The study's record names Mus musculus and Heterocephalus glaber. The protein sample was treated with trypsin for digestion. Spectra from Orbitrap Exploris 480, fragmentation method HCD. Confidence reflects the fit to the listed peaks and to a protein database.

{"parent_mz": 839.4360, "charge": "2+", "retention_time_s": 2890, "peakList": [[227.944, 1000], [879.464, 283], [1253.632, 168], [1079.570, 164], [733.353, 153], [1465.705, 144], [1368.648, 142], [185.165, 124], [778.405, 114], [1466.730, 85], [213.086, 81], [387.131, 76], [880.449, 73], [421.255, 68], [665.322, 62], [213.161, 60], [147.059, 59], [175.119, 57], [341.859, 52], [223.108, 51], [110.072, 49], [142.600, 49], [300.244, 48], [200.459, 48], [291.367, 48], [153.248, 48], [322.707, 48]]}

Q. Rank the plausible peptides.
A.
* VIPDC(pam)SLTLEDFVR 0.90

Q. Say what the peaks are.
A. 175.119: y1, 185.165: a2, 213.086: int(PD), 213.161: b2, 387.131: int(PDC(pam)), 421.255: y3, 665.322: y5, 733.353: y12++, 778.405: y6, 879.464: y7, 1079.570: y9, 1253.632: y10, 1368.648: y11, 1465.705: y12

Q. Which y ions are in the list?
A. y1, y3, y5, y6, y7, y9, y10, y11 and y12.

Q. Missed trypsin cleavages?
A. None.